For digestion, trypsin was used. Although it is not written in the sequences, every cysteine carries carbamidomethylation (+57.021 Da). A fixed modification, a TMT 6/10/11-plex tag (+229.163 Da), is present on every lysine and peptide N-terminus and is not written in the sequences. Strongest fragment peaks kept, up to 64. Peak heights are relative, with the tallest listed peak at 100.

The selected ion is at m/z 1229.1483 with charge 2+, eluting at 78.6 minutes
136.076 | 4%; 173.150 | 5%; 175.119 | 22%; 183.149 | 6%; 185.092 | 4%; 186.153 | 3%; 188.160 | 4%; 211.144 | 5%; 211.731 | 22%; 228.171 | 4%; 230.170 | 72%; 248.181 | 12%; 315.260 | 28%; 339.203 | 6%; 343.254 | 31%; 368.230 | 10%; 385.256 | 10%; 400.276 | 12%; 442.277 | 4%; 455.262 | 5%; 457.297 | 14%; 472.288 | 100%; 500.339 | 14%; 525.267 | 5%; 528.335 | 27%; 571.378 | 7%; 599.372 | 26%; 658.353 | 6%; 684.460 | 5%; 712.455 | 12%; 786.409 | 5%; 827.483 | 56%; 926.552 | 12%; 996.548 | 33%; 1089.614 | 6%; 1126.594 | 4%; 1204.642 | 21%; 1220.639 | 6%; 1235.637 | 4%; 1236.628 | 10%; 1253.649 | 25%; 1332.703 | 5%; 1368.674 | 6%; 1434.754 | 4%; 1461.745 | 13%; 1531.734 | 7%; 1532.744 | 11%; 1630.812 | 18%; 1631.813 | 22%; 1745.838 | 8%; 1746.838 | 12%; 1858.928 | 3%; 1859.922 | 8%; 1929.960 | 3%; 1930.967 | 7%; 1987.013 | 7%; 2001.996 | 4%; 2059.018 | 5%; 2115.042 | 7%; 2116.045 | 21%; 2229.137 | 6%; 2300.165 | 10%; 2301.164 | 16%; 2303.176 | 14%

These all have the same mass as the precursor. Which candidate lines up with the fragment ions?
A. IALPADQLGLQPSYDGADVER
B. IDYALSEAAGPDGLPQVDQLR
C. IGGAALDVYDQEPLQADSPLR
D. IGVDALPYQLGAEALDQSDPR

Answer: C (IGGAALDVYDQEPLQADSPLR).

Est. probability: 99%
Peaks accounted for: 136.076 Imm-Y, 175.119 y(1), 183.149 int PL-CO, 185.092 int SP, 211.144 int PL, 230.170 tag ion, 315.260 a(1), 339.203 int PLQ, 343.254 b(1), 368.230 y(3)-NH3, 385.256 y(3), 400.276 b(2), 455.262 y(4)-NH3, 457.297 b(3), 472.288 y(4), 500.339 a(4), 525.267 int PLQAD, 528.335 b(4), 571.378 a(5), 599.372 b(5), 658.353 y(6), 684.460 a(6), 712.455 b(6), 786.409 y(7), 827.483 b(7), 926.552 b(8), 996.548 y(9), 1089.614 b(9), 1204.642 b(10), 1220.639 prec-NH3^2, 1235.637 y(11)-H2O, 1236.628 y(11)-NH3, 1253.649 y(11), 1332.703 b(11), 1368.674 y(12), 1461.745 b(12), 1531.734 y(13), 1532.744 y(13)+i, 1630.812 y(14), 1631.813 y(14)+i, 1745.838 y(15), 1746.838 y(15)+i, 1858.928 y(16), 1929.960 y(17), 1930.967 y(17)+i, 2115.042 y(20)